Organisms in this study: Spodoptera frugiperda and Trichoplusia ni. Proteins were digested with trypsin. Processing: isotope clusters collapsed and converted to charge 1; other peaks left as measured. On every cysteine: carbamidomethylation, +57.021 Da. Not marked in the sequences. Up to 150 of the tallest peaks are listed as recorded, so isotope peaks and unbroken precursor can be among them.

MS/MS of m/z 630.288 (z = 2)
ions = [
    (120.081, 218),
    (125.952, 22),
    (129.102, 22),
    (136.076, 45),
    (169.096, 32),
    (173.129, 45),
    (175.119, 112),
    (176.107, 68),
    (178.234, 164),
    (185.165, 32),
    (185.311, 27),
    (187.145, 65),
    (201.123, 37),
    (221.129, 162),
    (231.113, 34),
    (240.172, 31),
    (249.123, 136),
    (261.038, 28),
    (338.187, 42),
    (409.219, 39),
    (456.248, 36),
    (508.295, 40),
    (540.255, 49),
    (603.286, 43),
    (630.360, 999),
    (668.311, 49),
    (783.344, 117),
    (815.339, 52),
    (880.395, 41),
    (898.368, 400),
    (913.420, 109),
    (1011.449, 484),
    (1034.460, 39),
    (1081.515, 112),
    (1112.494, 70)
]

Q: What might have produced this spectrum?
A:
1. FTLDDQW[Oxidation]YR	90%

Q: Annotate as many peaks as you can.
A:
1011.449: y7
898.368: y6
120.081: imm F
221.129: a2
249.123: b2
783.344: y5
175.119: y1
1112.494: y8
668.311: y4
540.255: y3
136.076: imm Y
338.187: y2
231.113: b2-H2O

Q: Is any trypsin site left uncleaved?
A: There are none.

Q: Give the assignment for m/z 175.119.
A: Assignment for m/z 175.119: y1, i.e. the last residue (R), charge 1+.

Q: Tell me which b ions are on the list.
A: b2.

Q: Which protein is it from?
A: Staphylococcal nuclease domain-containing protein 1 (LOC113498757, A0A7E5W287, Trichoplusia ni), residues 727 to 735.